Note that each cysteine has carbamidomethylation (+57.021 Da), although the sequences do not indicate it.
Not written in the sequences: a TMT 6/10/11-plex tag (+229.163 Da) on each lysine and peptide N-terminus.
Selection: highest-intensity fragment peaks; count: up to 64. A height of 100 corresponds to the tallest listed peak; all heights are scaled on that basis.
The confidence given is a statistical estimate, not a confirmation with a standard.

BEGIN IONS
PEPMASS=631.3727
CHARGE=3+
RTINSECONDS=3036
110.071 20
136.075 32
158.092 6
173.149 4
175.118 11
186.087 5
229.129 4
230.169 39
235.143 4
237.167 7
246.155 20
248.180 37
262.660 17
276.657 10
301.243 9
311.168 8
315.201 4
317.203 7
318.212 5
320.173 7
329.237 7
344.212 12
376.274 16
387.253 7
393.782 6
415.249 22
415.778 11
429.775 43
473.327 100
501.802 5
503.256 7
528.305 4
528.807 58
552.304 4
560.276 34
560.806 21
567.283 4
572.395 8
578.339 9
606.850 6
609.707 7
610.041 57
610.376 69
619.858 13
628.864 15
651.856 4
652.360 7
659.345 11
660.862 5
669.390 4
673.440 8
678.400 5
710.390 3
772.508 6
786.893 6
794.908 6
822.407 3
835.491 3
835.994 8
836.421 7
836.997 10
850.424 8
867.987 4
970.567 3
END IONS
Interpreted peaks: 230.169 whole tag, 237.167 y2 2+, 301.243 a1, 329.237 b1, 376.274 y1, 429.775 b4 2+, 473.327 y2, 560.806 b6 2+, 572.395 y3, 610.041 precursor-CH4SO 3+, 610.376 precursor-CH4SO 3+ iso1, 651.856 b8-H2O 2+, 660.862 b8 2+, 673.440 y4, 710.390 b9 2+, 772.508 y5, 970.567 y7-CH4SO
Potential peptides:
* VKGDM(+15.99)DVTVPK (prob. 99%)
PTMs: oxidation on M5
Chemical formula: C75[13C]12H149N16[15N]3O24S
Theoretical neutral mass: 1891.1057 Da
Precursor mass error: -5.0 ppm
Share of listed intensity explained: 45%
Cleavages seen: 7 of 10
Protein's organism: Mus musculus

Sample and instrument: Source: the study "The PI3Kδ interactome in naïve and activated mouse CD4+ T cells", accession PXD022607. The origin of the sample is Mus musculus. Experimental condition: material: CD4+ T cell blasts; extract: streptavidin affinity purification; mixed: p110δ-AviTag vs control pull-down, unstimulated vs TCR-stimulated. Proteolytic enzyme: trypsin. Tandem mass spectra were obtained on Q Exactive Plus by means of HCD fragmentation.